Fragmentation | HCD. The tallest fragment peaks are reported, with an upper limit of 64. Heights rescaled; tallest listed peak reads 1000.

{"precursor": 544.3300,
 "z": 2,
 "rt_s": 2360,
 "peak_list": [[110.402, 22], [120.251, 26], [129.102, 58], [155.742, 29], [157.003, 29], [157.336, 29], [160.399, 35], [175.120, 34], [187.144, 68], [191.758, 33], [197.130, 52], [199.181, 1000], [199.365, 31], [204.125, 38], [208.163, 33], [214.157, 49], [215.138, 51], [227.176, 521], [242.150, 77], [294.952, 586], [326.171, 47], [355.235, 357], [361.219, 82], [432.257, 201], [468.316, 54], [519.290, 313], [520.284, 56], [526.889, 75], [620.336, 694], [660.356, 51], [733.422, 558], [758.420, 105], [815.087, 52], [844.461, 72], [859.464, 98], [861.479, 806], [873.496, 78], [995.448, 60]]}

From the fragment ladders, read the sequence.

Neutral precursor mass: 1086.645 Da, from m/z 544.3300 at charge 2+.

With water plus a proton (19.018) as the starting point, the y ladder from the C-terminus reads:
y1 175.120: +156.102 = R
y? 361.219: +186.099 = a gap (could be W, or S + V, in either order)
y? 432.257: +71.038 = A
y? 519.290: +87.033 = S
y? 620.336: +101.046 = T
y? 733.422: +113.086 = L/I
y? 861.479: +128.057 = Q
The gap from the last y ion to the whole peptide (MH+) is 226.17, which corresponds to a gap consistent with L/I + L/I

b series, N-terminal end first, starting from the mass of a proton (1.007):
b2 227.176: +226.169 = a gap consistent with L/I + L/I
b3 355.235: +128.059 = Q
b4 468.316: +113.081 = L/I

Combined: (226.169 Da)QLTSA(186.099 Da)R. These steps give only the mass of each gap. Read L as L or I.

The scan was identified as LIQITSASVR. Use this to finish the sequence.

The gap of 226.169 is LI, calculated 226.168.
The gap of 186.099 is SV, calculated 186.100.
Total: 1086.640 Da calculated, 1086.645 Da from the precursor.

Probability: 99%
Peak annotations: 175.12: y(1), 361.22: y(3), 432.26: y(4), 519.29: y(5), 620.34: y(6), 733.42: y(7), 861.48: y(8), 227.18: b(2), 355.24: b(3), 468.32: b(4), 844.46: y(8)-NH3, 199.18: a(2), 187.14: IT-CO internal, 197.13: IT-H2O internal, 214.16: IQ-CO internal, 215.14: IT internal, 242.15: IQ internal